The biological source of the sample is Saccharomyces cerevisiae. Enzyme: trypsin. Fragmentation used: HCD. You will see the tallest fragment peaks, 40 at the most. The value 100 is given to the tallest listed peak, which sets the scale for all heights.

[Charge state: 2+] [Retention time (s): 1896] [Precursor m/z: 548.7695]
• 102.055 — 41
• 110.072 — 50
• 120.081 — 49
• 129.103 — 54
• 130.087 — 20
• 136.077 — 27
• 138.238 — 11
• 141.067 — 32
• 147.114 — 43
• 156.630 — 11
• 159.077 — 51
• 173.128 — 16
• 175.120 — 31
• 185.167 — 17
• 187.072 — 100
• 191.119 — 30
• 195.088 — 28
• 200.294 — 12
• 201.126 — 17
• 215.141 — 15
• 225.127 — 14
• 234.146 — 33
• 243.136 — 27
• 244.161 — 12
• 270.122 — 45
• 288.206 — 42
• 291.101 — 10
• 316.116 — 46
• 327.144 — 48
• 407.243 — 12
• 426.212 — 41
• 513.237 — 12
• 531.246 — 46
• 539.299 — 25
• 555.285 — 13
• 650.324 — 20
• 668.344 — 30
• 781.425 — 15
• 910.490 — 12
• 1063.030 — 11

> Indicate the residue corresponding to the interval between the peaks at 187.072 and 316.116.
The difference is 129.044, which corresponds to glutamate (E), residue mass 129.043.

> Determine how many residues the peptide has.
Residue count: 10.

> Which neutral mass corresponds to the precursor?
It is 1095.524 Da, since (m/z − 1.00728) × 2 gives that value.

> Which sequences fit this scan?
GEELEIVGHN
Reliability: 99%
Lower-ranked matches: none close

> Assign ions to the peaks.
immonium E	102.055
immonium H	110.072
a(2)	159.077
b(2)	187.072
internal GH	195.088
internal EL-CO	215.141
internal EL-H2O	225.127
internal EL	243.136
y(2)	270.122
b(3)	316.116
y(3)	327.144
internal IVGH	407.243
y(4)	426.212
y(5)	539.299
y(6)-H2O	650.324
y(6)	668.344
y(7)	781.425

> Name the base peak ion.
What appears at m/z 187.072 is b(2), namely the first 2 residues (GE), charge 1+.

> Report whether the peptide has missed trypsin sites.
No missed cleavages.

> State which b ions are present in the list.
b2 and b3.